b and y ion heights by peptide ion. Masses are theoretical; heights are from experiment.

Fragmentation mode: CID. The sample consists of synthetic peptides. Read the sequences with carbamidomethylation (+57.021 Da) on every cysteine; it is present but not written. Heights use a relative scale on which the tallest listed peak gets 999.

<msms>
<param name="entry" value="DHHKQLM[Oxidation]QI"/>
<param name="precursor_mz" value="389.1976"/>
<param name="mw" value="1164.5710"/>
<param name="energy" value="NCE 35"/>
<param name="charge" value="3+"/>
<mass>132.102 253.093 260.160 380.198 453.716 518.247</mass>
<i>53 18 35 70 88 999</i>
<ion>"y1" "b2" "y2" "b6++" "b7++" "b4"</ion>
</msms>

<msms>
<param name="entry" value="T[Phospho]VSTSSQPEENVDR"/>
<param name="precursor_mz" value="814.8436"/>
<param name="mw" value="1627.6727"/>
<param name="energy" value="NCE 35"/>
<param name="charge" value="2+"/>
<mass>281.090 290.146 368.122 389.214 503.257 556.201 631.286 632.300 643.233 674.802 724.337 761.342 771.292 858.395 986.454 1073.486 1126.430 1160.518 1240.473 1261.566 1339.541 1348.598</mass>
<i>40 50 30 30 130 20 20 40 10 380 10 10 100 999 180 210 20 110 10 110 20 90</i>
<ion>"b2" "y2" "b3" "y3" "y4" "b5" "y11++" "y5" "b6" "y12++" "y13++" "y6" "b7" "y7" "y8" "y9" "b10" "y10" "b11" "y11" "b12" "y12"</ion>
</msms>

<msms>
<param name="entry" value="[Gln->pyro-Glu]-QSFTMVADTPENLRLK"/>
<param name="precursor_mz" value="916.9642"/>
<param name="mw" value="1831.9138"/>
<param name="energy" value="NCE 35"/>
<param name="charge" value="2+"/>
<mass>346.140 416.298 447.187 485.788 529.382 543.301 578.228 578.820 628.354 643.425 677.296 693.874 744.398 748.333 772.468 843.911 863.360 869.520 964.408 970.568 1085.595 1156.632 1255.700 1386.741 1417.630 1573.732 1686.816</mass>
<i>10 60 320 70 40 10 300 120 70 110 310 50 60 130 30 20 10 649 100 999 320 559 180 20 30 30 20</i>
<ion>"b3" "y3" "b4" "y8++" "y4" "y9++" "b5" "y10++" "y11++" "y5" "b6" "y12++" "y13++" "b7" "y6" "b15++" "b8" "y7" "b9" "y8" "y9" "y10" "y11" "y12" "b13" "b14" "b15"</ion>
</msms>

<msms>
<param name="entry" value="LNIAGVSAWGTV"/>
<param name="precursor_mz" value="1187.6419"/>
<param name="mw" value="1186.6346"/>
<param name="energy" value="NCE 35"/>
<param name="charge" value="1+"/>
<mass>341.218 462.235 469.277 533.272 568.345 620.304 655.377 726.414 776.394 847.431 912.494 960.515 969.515 1070.563 1074.558</mass>
<i>10 30 20 10 70 110 40 120 120 170 999 100 280 809 30</i>
<ion>"b3" "y4" "b5" "y5" "b6" "y6" "b7" "b8" "y8" "y9" "b9" "y10" "b10" "b11" "y11"</ion>
</msms>

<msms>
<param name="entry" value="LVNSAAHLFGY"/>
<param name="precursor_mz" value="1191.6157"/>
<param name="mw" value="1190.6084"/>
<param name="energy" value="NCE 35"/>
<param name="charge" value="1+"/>
<mass>556.309 636.314 693.368 707.351 778.388 806.452 865.420 953.520 979.463 1010.542 1078.532</mass>
<i>40 210 480 150 220 999 50 959 90 440 10</i>
<ion>"b6" "y5" "b7" "y6" "y7" "b8" "y8" "b9" "y9" "b10" "y10"</ion>
</msms>

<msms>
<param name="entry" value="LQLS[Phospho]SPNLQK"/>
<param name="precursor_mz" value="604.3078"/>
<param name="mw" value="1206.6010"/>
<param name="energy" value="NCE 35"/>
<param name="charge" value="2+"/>
<mass>242.150 275.171 355.234 388.255 483.736 502.298 522.232 547.766 599.351 609.264 686.383 706.317 820.360 853.382 933.444 966.466 1061.503</mass>
<i>949 150 360 80 80 70 30 150 100 40 300 10 40 599 70 999 40</i>
<ion>"b2" "y2" "b3" "y3" "y8++" "y4" "b4" "y9++" "y5" "b5" "y6" "b6" "b7" "y7" "b8" "y8" "b9"</ion>
</msms>

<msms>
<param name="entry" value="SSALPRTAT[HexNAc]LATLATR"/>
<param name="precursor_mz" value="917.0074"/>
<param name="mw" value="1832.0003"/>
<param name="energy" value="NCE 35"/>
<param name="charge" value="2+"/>
<mass>276.167 347.204 359.193 456.245 460.288 525.295 544.783 561.336 601.325 611.338 612.346 632.373 636.843 689.388 713.394 737.915 743.909 745.457 779.428 784.431 794.457 829.975 873.491 1049.584 1088.558 1120.621 1221.668 1272.679 1373.727 1377.770 1474.822 1486.811 1557.848 1587.906 1658.944</mass>
<i>30 70 100 10 160 30 30 90 20 40 270 140 260 20 170 999 30 80 50 280 450 360 240 220 20 539 899 90 50 10 80 30 50 100 490</i>
<ion>"y2" "y3" "b4" "b5" "y4" "y8++" "b9++" "y5" "b10++" "y10++" "b6" "y6" "b11++" "y11++" "b7" "y12++" "b13++" "y7" "b14++" "b8" "y13++" "y14++" "y15++" "y8" "b9" "y9" "y10" "b11" "b12" "y11" "y12" "b13" "b14" "y13" "y14"</ion>
</msms>